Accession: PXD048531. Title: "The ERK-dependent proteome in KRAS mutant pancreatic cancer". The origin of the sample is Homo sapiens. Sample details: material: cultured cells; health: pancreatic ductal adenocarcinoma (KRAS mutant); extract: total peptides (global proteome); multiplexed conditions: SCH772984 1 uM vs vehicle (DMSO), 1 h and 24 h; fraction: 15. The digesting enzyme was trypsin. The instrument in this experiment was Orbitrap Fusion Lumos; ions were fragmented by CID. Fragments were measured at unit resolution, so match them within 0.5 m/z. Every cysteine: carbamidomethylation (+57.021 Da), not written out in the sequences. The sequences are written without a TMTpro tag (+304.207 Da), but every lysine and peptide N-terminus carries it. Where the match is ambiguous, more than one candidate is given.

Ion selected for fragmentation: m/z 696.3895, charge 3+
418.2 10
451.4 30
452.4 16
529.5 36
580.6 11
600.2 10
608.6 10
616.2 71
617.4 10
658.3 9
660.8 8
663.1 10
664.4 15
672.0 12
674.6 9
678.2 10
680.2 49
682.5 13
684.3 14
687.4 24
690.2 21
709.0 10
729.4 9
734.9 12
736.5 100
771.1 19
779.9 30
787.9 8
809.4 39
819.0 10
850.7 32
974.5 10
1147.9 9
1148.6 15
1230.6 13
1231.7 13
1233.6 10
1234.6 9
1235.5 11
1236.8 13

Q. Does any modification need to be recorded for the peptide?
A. No, nothing to report.

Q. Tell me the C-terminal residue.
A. Arginine, written R.

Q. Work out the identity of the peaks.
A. 529.5 (y4), 616.2 (y5), 729.4 (y6), 672.0 (y12²⁺), 418.2 (b1), 580.6 (b8²⁺), 1230.6 (b9), 680.2 (b10²⁺), 736.5 (b11²⁺), 779.9 (b12²⁺), 600.2 (b3-NH3), 771.1 (b12-H2O²⁺ or y14²⁺)

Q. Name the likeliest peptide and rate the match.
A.
#1 IQAQFGPLAQLSPQER [confident]

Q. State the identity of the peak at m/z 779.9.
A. That peak, m/z 779.9, is b12²⁺: the first 12 residues (IQAQFGPLAQLS), charge 2+.

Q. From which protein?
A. Signal transducer and activator of transcription 5B (STAT5B, P51692), residues 182 to 197.

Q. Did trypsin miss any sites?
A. Zero missed sites.